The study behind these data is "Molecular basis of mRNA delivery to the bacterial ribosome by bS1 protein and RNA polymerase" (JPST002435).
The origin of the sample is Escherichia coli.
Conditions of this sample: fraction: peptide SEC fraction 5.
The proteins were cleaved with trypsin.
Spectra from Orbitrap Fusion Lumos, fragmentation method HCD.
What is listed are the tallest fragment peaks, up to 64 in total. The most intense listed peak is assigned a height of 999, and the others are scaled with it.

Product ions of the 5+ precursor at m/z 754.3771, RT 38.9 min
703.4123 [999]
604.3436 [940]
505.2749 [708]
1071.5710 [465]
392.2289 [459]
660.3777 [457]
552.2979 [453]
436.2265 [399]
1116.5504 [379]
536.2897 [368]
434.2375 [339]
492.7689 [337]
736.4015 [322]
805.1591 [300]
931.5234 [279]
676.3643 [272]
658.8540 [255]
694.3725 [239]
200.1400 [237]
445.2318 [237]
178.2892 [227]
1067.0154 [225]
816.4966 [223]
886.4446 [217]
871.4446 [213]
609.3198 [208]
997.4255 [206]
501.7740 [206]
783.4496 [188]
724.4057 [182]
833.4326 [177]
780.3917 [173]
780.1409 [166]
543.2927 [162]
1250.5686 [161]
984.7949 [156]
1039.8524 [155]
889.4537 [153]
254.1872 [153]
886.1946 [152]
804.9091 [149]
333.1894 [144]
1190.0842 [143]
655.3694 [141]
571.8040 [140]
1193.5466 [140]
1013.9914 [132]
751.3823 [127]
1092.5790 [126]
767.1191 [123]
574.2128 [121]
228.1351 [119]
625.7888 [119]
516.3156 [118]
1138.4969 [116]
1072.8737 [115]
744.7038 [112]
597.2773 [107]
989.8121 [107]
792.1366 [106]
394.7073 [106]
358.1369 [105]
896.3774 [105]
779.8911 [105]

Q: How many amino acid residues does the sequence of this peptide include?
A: Its length is 35 residues.

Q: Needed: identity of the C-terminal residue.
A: It is arginine (R).

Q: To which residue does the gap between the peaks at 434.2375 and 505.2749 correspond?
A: The interval measures 71.0374 and matches alanine (A), residue mass 71.0371.

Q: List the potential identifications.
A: HTHLDIATITGGVAYMNHAEVFSENQDIVVATTGR
Conf.: 99%
Other possibilities: none

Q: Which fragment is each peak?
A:
703.4123  y7
604.3436  y6
505.2749  y5
552.2979  b10²⁺
436.2265  b8-H2O²⁺
1116.5504  b21²⁺
434.2375  y4
492.7689  b9-H2O²⁺
931.5234  y9
658.8540  b13²⁺
694.3725  b14²⁺
445.2318  b8²⁺
1067.0154  b20²⁺
816.4966  y8
871.4446  b8-H2O
609.3198  b12²⁺
501.7740  b9²⁺
543.2927  b10-H2O²⁺
984.7949  b27³⁺
889.4537  b8
333.1894  y3
1190.0842  b22²⁺
571.8040  b11-H2O²⁺
228.1351  internal GVA
744.7038  b21³⁺
394.7073  b7²⁺
358.1369  internal NQD

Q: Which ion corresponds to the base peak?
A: That peak, m/z 703.4123, is y7: the last 7 residues (VVATTGR), charge 1+.